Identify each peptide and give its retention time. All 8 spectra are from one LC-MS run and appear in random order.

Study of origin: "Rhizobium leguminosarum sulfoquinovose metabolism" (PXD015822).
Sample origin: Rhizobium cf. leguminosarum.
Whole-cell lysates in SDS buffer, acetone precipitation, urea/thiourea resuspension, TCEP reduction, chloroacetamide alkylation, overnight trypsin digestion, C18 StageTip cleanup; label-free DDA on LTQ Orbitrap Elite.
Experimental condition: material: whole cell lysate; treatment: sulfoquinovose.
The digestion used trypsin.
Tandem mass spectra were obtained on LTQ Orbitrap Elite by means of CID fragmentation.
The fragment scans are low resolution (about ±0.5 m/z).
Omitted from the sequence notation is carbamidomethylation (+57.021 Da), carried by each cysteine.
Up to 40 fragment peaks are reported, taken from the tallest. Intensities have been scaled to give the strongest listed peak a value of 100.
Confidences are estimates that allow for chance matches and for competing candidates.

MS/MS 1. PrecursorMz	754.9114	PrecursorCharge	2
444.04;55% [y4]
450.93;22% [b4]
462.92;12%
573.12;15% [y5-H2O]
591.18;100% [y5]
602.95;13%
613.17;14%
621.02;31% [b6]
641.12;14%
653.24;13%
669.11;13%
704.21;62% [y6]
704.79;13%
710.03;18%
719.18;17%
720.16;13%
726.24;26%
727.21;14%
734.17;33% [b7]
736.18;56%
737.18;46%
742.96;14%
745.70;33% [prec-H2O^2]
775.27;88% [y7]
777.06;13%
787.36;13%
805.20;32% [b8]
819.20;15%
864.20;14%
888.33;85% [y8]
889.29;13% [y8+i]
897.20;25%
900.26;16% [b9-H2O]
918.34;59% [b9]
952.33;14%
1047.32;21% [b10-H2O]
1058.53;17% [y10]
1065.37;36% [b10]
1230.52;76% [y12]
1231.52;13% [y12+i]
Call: FMGDGLLAIFPLSK
Confidence in the match: 99%
tR = 112.6 min

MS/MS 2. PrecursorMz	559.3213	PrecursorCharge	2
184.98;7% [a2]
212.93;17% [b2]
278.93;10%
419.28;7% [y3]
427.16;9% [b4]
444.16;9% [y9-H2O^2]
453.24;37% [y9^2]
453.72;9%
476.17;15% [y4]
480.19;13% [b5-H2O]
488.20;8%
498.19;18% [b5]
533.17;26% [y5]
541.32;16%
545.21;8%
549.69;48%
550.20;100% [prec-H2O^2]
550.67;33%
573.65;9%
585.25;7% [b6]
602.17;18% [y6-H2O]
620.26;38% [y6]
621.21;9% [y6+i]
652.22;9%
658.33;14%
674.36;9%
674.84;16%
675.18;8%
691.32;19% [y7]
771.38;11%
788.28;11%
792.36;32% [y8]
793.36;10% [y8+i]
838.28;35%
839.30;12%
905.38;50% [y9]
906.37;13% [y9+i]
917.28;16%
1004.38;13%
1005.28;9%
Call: VILTASGGPFR
Confidence in the match: 99%
tR = 52.0 min

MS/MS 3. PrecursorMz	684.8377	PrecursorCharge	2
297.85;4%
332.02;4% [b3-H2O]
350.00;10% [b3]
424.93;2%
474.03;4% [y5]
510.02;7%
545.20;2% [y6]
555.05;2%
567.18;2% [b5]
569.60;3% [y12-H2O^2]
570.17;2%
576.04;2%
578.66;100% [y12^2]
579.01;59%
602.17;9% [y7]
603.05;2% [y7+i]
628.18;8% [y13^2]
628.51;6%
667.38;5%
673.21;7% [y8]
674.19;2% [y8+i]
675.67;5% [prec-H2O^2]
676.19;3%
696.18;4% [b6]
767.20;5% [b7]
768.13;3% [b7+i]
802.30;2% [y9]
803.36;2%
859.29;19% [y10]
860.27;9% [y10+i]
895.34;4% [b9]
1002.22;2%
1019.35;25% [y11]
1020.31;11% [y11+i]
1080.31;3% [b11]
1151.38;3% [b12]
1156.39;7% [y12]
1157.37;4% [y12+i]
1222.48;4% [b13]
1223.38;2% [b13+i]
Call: IVHCGEAGAGQAAK
Confidence in the match: 99%
tR = 16.3 min

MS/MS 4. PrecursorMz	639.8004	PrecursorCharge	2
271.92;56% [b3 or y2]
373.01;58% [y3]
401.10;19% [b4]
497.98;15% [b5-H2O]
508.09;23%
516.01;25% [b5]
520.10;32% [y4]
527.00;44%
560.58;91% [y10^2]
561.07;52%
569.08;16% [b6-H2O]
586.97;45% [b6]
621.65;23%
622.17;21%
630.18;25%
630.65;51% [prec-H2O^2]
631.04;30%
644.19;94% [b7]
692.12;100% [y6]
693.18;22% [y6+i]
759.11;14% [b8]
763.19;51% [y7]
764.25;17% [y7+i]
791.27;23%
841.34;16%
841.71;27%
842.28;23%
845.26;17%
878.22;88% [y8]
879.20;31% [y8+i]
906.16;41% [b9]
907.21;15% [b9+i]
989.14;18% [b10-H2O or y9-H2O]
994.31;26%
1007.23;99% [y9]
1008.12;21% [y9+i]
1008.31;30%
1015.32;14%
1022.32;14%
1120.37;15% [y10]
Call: SALEDAGDFTPR
Confidence in the match: 99%
tR = 47.9 min

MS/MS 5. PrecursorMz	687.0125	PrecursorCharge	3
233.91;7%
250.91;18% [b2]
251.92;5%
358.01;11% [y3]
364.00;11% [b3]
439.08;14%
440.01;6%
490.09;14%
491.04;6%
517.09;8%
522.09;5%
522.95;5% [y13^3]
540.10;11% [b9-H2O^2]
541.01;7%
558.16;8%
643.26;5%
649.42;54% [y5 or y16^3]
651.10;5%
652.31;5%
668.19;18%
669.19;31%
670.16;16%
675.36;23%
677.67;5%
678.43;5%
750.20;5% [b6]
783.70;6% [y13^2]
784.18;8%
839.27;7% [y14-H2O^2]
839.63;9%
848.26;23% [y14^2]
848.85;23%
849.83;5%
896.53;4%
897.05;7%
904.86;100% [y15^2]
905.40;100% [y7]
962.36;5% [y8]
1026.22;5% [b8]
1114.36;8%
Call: LHLEQEFEAGQQYKPNK
Confidence in the match: 99%
tR = 38.7 min

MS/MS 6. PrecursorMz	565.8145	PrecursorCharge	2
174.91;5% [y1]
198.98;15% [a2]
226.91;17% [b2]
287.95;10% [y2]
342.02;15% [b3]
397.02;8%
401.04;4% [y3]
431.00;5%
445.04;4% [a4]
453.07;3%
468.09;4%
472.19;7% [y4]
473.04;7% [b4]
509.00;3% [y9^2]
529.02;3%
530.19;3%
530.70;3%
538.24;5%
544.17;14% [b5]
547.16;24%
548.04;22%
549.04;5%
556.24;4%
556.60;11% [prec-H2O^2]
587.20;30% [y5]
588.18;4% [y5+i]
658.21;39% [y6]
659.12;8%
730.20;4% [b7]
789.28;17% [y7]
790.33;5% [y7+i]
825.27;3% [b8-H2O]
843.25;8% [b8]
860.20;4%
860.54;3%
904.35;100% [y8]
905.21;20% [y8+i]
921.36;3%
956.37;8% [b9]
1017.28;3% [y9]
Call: LLDMADALIR
Confidence in the match: 99%
tR = 82.9 min

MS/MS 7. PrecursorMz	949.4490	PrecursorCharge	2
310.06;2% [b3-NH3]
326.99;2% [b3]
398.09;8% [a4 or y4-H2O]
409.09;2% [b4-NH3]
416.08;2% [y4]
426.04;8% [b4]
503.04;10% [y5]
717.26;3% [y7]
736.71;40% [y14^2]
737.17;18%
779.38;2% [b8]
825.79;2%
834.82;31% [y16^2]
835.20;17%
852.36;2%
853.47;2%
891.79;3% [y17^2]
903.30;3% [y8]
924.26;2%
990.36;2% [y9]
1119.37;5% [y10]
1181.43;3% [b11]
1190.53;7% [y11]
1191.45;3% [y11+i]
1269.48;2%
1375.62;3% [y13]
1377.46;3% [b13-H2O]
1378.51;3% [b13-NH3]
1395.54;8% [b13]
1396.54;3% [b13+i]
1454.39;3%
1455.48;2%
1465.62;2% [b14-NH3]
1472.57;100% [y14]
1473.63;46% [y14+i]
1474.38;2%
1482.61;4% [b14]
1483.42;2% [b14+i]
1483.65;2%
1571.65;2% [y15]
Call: DNPVPGQAESWTISPDGK
Confidence in the match: 99%
tR = 65.2 min

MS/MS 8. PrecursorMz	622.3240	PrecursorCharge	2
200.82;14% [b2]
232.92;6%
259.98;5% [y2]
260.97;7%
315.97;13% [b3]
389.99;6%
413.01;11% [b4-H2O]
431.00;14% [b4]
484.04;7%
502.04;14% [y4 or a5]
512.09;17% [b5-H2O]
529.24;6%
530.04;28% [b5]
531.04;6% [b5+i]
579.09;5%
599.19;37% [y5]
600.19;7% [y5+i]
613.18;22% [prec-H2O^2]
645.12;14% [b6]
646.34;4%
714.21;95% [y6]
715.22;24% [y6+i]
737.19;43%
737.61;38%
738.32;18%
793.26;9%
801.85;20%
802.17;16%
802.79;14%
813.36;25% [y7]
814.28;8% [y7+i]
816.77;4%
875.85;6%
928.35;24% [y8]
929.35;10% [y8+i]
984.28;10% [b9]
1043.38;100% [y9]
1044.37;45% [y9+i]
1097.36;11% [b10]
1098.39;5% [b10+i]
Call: SLDDVDPELLK
Confidence in the match: 99%
tR = 65.5 min